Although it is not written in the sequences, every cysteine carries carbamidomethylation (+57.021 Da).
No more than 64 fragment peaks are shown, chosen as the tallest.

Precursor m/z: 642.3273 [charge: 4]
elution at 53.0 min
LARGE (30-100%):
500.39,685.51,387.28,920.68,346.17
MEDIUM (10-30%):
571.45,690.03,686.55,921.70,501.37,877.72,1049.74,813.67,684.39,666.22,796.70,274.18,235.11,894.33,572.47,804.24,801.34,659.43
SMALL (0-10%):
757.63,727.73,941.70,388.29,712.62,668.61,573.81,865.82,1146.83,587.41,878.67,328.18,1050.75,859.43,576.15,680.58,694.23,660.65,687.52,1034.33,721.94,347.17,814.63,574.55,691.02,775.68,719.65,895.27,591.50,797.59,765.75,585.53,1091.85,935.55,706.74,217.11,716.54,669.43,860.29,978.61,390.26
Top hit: KNCE(me)LFEKHGEYGFQNALIVR (outside chance, 30%); K(me)NCELFEKHGEYGFQNALIVR (outside chance, 20%); KNCELFEKHGE(me)YGFQNALIVR (outside chance, 20%); KNCELFE(me)KHGEYGFQNALIVR (outside chance, 5%); something else (outside chance, 25%)
Assigned peaks (top candidate): 274.18 y2, 387.28 y3, 388.29 y3 13C, 500.39 y4, 501.37 y4 13C, 571.45 y5, 572.47 y5 13C, 659.43 b5, 666.22 b16^3, 685.51 y6, 686.55 y6 13C, 690.03 b17^3, 727.73 b18^3, 804.24 b13^2, 813.67 y7 or y20^3, 877.72 b14^2, 935.55 b7, 941.70 b15^2

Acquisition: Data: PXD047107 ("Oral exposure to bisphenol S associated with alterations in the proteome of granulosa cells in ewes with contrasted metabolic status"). Species sampled: Ovis aries. Sample details: strain: Ile-de-France; material: granulosa cells from preovulatory follicles; fraction: gel band 2. For digestion, trypsin was used. Mass spectrometer: LTQ Orbitrap Velos. Fragment tolerance: 0.5 m/z.